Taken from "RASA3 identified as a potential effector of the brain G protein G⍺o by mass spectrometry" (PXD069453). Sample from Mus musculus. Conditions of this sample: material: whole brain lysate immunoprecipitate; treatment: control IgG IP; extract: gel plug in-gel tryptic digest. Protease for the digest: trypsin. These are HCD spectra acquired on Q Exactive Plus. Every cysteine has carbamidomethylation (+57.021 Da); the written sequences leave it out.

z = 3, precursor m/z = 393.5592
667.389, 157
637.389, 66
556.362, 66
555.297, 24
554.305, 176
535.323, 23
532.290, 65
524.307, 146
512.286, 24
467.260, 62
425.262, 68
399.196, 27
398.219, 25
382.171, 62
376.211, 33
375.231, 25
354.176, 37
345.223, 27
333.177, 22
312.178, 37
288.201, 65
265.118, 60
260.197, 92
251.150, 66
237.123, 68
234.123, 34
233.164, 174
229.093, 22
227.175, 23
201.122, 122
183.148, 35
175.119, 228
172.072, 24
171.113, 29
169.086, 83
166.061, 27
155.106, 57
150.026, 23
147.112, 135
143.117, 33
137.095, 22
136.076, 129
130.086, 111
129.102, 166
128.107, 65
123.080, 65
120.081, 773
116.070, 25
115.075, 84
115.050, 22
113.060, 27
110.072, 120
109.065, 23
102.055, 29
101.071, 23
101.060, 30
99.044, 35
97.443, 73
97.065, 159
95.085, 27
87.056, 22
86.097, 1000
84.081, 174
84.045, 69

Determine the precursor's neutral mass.
Taking the proton mass 1.00728 off the m/z and then multiplying by 3 gives 1177.656 Da.

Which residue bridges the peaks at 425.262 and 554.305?
The difference is 129.043, which corresponds to glutamate (E), residue mass 129.043.

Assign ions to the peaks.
{"y1": 175.119, "y2": 312.178, "y3": 425.262, "y4": 554.305, "y5": 667.389, "b2": 171.113, "b5": 399.196, "b6": 512.286, "b5-NH3": 382.171, "a2": 143.117, "internal-GGG": 172.072, "internal-GGN": 229.093, "imm. E-H2O": 84.045, "imm. L/I": 86.097, "imm. N": 87.056, "imm. E": 102.055, "imm. H": 110.072}

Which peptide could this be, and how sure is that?
LGGGNLLELHR (confidence 99%)